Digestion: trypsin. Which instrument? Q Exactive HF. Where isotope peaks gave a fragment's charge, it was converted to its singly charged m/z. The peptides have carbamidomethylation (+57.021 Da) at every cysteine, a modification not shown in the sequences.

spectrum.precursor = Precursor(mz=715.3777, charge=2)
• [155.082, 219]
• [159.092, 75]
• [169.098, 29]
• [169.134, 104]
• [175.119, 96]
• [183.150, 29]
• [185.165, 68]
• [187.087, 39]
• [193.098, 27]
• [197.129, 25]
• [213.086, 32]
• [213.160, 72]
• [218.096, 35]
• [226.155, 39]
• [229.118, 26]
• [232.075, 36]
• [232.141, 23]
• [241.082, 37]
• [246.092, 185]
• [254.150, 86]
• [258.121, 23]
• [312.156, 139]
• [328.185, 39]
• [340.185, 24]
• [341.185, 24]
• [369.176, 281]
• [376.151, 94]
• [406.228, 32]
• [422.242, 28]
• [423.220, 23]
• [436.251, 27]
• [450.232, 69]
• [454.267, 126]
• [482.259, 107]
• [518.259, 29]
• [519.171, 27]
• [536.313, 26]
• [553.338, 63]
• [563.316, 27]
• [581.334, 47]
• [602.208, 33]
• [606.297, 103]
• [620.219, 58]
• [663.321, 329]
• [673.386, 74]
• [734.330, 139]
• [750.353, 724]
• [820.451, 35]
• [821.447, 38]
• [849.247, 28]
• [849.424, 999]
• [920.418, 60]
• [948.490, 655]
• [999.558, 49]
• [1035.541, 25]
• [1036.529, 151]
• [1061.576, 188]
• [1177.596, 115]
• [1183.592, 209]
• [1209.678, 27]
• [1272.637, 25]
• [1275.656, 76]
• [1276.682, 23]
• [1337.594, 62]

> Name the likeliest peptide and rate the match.
GPVDLVVSGPNYGR (0.99)

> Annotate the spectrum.
155.082 b2, 169.134 int PV-CO, 175.119 y1, 185.165 int LV-CO, 197.129 int PV, 213.160 int LV, 226.155 a3, 229.118 int DL, 232.141 y2, 254.150 b3, 312.156 int PVD, 328.185 int VDL, 341.185 a4, 369.176 b4, 454.267 a5, 482.259 b5, 553.338 a6, 563.316 b6-H2O, 581.334 b6, 606.297 y5, 663.321 y6, 750.353 y7, 849.424 y8, 948.490 y9, 1035.541 b11, 1061.576 y10, 1275.656 y12

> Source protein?
Survival protein SurE-like phosphatase/nucleotidase domain-containing protein (BJF96_g2969, A0AA45ANX5), residues 120 to 133 (shared; other genes: 1).

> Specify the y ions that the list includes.
y1, y2, y5, y6, y7, y8, y9, y10 and y12.